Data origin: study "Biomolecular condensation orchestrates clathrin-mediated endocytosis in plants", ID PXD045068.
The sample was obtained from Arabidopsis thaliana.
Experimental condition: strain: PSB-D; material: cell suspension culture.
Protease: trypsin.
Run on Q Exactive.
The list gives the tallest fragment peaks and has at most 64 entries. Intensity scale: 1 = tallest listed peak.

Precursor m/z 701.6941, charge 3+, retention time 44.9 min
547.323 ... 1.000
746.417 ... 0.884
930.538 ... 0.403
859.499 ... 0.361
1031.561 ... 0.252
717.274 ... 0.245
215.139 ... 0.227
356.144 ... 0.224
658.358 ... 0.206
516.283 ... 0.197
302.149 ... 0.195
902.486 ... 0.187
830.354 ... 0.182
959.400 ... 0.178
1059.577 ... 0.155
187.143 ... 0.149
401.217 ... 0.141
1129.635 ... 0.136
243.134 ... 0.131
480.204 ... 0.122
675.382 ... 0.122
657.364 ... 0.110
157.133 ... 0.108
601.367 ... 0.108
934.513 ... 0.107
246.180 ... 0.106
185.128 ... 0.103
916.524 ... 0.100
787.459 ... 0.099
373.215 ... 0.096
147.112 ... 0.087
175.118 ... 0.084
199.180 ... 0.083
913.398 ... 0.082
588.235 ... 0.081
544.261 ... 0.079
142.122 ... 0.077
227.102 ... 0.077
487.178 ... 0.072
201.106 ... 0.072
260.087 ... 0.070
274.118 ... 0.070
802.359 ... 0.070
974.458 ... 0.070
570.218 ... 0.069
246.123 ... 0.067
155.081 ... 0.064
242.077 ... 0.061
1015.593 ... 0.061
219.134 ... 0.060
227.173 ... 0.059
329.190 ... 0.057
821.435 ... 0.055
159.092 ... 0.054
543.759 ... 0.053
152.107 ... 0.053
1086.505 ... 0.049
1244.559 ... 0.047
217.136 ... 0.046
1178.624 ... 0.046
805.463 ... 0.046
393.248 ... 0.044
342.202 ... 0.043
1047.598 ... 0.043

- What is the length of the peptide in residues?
  Its length is 19 residues.

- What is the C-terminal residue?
  That is lysine (K).

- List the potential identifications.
  * LTPEEMTELEAIAQPGFVK | 0.99

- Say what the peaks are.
  y1 (147.11); y2 (246.18); y3 (393.25); y5 (547.32); y6 (675.38); y7 (746.42); y8 (859.50); y9 (930.54); y10 (1059.58); b2 (215.14); b7 (802.36); b11 (1244.56); y6-NH3 (658.36); b8-H2O (913.40); a2 (187.14); PG internal (155.08); AI-CO internal (157.13); AI internal (185.13); PE internal (227.10); EL internal (243.13); PGF internal (302.15); PEE internal (356.14); PGFV internal (401.22); PEEMT internal (588.24); PEEMTE internal (717.27)

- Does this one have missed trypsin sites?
  No site was missed.

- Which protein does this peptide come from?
  Probable aldo-keto reductase 4 (At1g60710, Q93ZN2), residues 302 to 320; it is shared, with other genes numbering 3.

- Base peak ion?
  The peak at m/z 547.323 is assigned to y5, which represents the last 5 residues (PGFVK), charge 1+.